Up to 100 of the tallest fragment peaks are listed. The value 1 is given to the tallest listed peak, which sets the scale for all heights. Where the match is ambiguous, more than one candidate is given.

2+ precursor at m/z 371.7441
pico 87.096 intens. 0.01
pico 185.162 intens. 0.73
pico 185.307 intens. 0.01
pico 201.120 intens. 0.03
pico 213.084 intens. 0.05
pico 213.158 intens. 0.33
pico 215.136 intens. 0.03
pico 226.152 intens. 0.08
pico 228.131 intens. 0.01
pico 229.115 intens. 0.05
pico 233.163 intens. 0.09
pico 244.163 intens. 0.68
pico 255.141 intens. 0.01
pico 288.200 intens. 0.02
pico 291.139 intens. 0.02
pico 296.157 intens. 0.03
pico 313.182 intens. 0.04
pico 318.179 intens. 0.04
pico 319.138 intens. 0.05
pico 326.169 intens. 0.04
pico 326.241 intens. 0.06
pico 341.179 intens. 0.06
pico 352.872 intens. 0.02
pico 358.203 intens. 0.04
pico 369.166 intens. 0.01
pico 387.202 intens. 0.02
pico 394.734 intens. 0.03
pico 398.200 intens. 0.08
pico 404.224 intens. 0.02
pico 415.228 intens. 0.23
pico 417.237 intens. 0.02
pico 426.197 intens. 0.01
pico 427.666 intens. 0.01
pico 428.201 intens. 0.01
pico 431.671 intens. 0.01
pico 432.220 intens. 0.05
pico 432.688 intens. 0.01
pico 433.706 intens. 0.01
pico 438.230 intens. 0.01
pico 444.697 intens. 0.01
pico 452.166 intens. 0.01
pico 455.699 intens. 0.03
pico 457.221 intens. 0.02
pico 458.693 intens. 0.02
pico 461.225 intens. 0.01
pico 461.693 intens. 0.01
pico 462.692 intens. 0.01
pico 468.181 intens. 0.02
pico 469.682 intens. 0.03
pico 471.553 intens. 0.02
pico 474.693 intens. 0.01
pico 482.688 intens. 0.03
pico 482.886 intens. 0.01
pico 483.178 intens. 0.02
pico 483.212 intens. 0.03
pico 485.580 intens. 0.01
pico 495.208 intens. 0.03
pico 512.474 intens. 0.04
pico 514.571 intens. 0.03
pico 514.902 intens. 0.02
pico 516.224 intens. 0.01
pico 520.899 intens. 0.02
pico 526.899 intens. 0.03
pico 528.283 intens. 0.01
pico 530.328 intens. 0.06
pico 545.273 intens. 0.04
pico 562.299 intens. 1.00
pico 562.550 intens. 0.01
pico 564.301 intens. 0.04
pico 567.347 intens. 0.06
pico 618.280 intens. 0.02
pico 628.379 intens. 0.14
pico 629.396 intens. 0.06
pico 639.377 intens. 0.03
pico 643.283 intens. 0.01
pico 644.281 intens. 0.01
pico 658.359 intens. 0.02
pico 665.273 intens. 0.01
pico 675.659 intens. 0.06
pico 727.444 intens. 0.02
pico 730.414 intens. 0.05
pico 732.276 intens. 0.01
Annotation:
ion	m/z
y5	530.328
y6 +V	629.396
b2 +LV	213.158
a2	185.162
Sequence: LVAALKQ (prob. 80%)
Observed mass: 741.474 Da

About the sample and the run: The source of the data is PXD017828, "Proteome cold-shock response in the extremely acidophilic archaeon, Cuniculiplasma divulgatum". The material is from Cuniculiplasma divulgatum. Sample conditions: strain: S5 (JCM 30642T); material: cells; medium: modified DSMZ medium 88. Protease used: trypsin.